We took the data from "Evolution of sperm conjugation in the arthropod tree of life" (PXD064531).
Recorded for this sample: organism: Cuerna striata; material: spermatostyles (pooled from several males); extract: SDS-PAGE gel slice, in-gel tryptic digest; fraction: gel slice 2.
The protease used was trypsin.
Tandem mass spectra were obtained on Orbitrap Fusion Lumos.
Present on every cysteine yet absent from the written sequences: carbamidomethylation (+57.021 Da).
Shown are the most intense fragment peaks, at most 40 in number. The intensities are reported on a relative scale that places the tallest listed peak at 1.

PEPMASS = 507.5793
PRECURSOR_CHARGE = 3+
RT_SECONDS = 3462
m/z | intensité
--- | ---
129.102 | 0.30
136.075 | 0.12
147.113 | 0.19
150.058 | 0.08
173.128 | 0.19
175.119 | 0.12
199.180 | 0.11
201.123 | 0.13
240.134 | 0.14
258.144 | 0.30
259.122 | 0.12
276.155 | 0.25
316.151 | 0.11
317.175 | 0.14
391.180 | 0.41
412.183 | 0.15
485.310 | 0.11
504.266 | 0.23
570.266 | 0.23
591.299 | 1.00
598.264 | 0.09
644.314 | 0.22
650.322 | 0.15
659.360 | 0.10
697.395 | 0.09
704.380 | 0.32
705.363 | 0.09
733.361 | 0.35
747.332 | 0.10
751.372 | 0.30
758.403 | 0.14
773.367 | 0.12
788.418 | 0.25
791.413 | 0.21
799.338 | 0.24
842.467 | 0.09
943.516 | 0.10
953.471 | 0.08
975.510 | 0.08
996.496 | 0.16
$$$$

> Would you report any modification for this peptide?
No, there is none to report.

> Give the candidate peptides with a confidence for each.
EKGDWNSLSIDEK 99%

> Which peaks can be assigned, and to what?
591.299 y5
391.180 y3
704.380 y6
129.102 y1-H2O
258.144 b2
276.155 y2
799.338 b7-H2O
504.266 y4
791.413 y7
147.113 y1
173.128 int SL-CO
412.183 b4-H2O
240.134 b2-H2O
201.123 int SL
316.151 int SID
598.264 b5-H2O

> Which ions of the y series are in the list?
y1, y2, y3, y4, y5, y6 and y7.

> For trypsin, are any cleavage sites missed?
The count is 1, after K2.

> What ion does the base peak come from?
The ion y5 gives the peak at m/z 591.299; it corresponds to the last 5 residues (SIDEK), charge 1+.